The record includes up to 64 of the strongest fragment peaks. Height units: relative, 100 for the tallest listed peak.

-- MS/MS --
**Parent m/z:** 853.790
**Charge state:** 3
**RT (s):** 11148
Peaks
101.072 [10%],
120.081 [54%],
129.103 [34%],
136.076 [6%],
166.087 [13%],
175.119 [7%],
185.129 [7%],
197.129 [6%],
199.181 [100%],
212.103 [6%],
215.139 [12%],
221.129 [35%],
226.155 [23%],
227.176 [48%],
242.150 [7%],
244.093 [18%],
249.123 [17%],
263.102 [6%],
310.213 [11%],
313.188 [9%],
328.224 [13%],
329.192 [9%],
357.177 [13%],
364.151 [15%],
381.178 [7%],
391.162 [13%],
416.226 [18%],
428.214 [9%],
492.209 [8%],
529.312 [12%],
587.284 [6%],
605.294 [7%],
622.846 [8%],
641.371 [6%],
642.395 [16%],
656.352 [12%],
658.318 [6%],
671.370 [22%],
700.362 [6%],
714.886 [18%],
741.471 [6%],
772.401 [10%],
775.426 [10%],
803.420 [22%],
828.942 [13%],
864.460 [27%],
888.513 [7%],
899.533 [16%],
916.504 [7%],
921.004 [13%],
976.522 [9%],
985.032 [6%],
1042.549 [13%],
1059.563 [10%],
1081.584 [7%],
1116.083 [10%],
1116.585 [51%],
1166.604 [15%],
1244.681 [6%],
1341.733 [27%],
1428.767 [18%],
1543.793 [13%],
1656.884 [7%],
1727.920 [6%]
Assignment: ILTFDQLALDSPKGC[+57.0215]GTVLLSGPR selected as M+1, probability 90%
Modifications: carbamidomethylation on C15
Chemical formula: C113H188N30O35S
Monoisotopic mass: 2557.3574 Da
Intensity explained: 83%
Bonds covered: 19 of 23
Source protein: Large ribosomal subunit protein eL18 (RPL18, Q07020)
Residues: 120-143
Protein's organism: Homo sapiens
Precursor neutral mass: 2558.348 Da (M+1 peak)
Peak identities:
immonium Q 101.072
immonium F 120.081
y1+ 175.119
int LA 185.129
int LT-H2O 197.129
a2+ 199.181
int LT 215.139
int TF-CO 221.129
int PK 226.155
b2+ 227.176
int QL 242.150
int DQ 244.093
int TF 249.123
int FD 263.102
b3-H2O+ 310.213
y6-NH3++ 313.188
b3+ 328.224
y3+ 329.192
int DQL 357.177
int TFD 364.151
int FDQ 391.162
y4+ 416.226
int DQLA 428.214
int TFDQ 492.209
y5+ 529.312
y12++ 622.846
y6+ 642.395
y13++ 671.370
b6-H2O+ 700.362
y14++ 714.886
y15++ 772.401
y16++ 828.942
y17++ 864.460
y9+ 899.533
y18++ 921.004
y19-NH3++ 976.522
y19++ 985.032
y20++ 1042.549
y10+ 1059.563
y21++ 1116.083
y11+ 1116.585
y22++ 1166.604
y12+ 1244.681
y13+ 1341.733
y14+ 1428.767
y15+ 1543.793
y16+ 1656.884
y17+ 1727.920

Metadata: Sample source (organism): Homo sapiens. Conditions of this sample: material: peripheral blood mononuclear cells; treatment: inflammatory stimulation plus dexamethasone; extract: nuclear proteins; method: Q Exactive LC-MS/MS. Protease for the digest: trypsin. Peptides were fragmented with HCD.